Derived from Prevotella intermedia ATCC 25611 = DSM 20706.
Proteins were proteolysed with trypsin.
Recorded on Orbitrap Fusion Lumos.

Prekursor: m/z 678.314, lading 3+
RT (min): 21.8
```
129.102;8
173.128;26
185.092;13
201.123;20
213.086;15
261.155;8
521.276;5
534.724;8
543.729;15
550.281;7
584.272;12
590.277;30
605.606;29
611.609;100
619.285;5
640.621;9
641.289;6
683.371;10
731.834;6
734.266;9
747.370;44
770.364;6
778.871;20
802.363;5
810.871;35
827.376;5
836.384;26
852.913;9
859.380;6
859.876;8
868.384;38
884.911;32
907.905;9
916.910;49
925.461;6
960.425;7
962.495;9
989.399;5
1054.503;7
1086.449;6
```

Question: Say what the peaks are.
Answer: 261.155 y2, 521.276 y4, 747.370 y6, 962.495 y8, 550.281 y9++, 731.834 y12++, 810.871 y14++, 868.384 y15++, 916.910 y16++, 611.609 y16+++, 960.425 y17++, 640.621 y17+++, 201.123 b2, 129.102 y1-H2O, 683.371 y6-CH4SO, 778.871 y14-CH4SO++, 802.363 y14-NH3++, 836.384 y15-CH4SO++, 859.380 y15-H2O++, 859.876 y15-NH3++, 884.911 y16-CH4SO++, 907.905 y16-H2O++, 173.128 a2, 185.092 internal-SP, 213.086 internal-PD

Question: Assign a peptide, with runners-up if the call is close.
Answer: LSPDGTM(+15.99)TDHSKPELM(+15.99)NK
Confidence: high